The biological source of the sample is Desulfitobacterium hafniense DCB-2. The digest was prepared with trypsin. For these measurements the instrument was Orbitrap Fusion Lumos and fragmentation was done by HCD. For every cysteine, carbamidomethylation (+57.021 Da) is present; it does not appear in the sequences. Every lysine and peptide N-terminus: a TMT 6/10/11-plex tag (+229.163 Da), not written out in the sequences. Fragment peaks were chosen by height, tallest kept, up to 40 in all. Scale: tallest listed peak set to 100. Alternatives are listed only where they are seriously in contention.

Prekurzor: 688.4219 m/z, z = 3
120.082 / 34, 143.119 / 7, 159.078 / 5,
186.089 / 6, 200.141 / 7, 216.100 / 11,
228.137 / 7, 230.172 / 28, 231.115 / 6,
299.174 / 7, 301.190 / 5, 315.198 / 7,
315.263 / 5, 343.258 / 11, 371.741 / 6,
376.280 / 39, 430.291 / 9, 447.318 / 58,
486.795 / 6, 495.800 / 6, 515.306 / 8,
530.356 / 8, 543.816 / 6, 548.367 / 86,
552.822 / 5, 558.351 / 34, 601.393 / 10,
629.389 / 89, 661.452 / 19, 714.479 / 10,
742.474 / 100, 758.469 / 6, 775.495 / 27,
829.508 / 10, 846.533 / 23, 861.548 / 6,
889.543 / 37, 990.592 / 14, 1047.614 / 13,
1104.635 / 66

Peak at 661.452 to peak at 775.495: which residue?
The peaks are 114.043 apart, matching asparagine (N) with residue mass 114.043.

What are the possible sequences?
ISQALFTGGIANLTAK [firm, 99%]

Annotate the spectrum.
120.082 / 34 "Imm-F", 143.119 / 7 "?", 159.078 / 5 "TG internal",
186.089 / 6 "AN internal", 200.141 / 7 "NL-CO internal", 216.100 / 11 "SQ internal",
228.137 / 7 "NL internal", 230.172 / 28 "tag ion", 231.115 / 6 "?",
299.174 / 7 "IAN internal", 301.190 / 5 "?", 315.198 / 7 "?",
315.263 / 5 "a1", 343.258 / 11 "b1", 371.741 / 6 "?",
376.280 / 39 "y1", 430.291 / 9 "b2", 447.318 / 58 "y2",
486.795 / 6 "?", 495.800 / 6 "?", 515.306 / 8 "?",
530.356 / 8 "a3", 543.816 / 6 "?", 548.367 / 86 "y3",
552.822 / 5 "?", 558.351 / 34 "b3", 601.393 / 10 "a4",
629.389 / 89 "b4", 661.452 / 19 "y4", 714.479 / 10 "a5",
742.474 / 100 "b5", 758.469 / 6 "y5-NH3", 775.495 / 27 "y5",
829.508 / 10 "y6-NH3", 846.533 / 23 "y6", 861.548 / 6 "a6",
889.543 / 37 "b6", 990.592 / 14 "b7", 1047.614 / 13 "b8",
1104.635 / 66 "b9"

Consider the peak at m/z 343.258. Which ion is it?
m/z 343.258 represents b1, namely the first residue (I), charge 1+.

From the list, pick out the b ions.
b1, b2, b3, b4, b5, b6, b7, b8 and b9.